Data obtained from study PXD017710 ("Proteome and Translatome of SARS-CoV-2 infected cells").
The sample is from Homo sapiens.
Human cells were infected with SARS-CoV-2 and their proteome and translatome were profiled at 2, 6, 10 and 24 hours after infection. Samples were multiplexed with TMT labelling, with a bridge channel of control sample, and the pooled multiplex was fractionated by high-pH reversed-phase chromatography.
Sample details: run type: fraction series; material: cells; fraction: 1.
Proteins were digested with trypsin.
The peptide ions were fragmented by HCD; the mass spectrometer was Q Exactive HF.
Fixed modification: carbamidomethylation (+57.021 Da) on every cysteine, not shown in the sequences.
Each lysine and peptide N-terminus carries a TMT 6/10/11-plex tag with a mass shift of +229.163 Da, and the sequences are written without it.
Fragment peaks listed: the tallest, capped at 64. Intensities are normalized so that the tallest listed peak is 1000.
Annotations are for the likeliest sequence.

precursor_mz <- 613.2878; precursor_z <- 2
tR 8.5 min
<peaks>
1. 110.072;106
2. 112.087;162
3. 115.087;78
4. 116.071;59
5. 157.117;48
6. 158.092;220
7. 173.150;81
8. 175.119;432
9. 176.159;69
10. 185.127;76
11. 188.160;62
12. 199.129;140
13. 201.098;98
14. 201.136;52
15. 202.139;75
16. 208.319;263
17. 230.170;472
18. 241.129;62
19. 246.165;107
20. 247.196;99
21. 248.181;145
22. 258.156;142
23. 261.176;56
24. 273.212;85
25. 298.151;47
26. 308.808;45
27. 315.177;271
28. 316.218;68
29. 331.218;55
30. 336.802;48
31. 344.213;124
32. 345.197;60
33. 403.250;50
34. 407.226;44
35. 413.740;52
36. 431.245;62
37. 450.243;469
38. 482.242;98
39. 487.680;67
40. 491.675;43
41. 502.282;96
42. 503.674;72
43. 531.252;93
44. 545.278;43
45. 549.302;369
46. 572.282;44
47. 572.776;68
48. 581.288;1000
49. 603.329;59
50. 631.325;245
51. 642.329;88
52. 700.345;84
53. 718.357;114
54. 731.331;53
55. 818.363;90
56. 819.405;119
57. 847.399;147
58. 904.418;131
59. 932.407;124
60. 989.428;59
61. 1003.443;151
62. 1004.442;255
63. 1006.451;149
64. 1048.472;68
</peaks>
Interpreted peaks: 175.119 -> y(1) +R, 344.213 -> b(1) +N, 431.245 -> b(2) +S, 502.282 -> b(3) +A, 631.325 -> b(4) +E, 718.357 -> b(5) +S, 847.399 -> b(6) +E, 904.418 -> b(7) +G, 158.092 -> y(1)-NH3, 258.156 -> y(2)-CH4SO, 315.177 -> y(3)-CH4SO, 531.252 -> y(5)-CH4SO, 731.331 -> y(7)-CH4SO, 818.363 -> y(8)-CH4SO, 700.345 -> b(5)-H2O, 316.218 -> a(1), 403.250 -> a(2), 603.329 -> a(4), 819.405 -> a(6), 581.288 -> parent-CH4SO++, 112.087 -> R-NH3 immonium, 230.170 -> cleaved tag
Hits:
1. NSAESEGM[+15.9949]R | 99%
Chemical formula: C44[13C]4H81N14[15N]O20S
Monoisotopic mass: 1224.5608 Da
Precursor error: +0.2 ppm
Intensity explained: 50%
Backbone bonds with an ion: 8 of 8
Protein match: Xaa-Pro aminopeptidase 1 (XPNPEP1, Q9NQW7)
Position in protein: 323-331
Taxon: Homo sapiens
Order taken from the database: none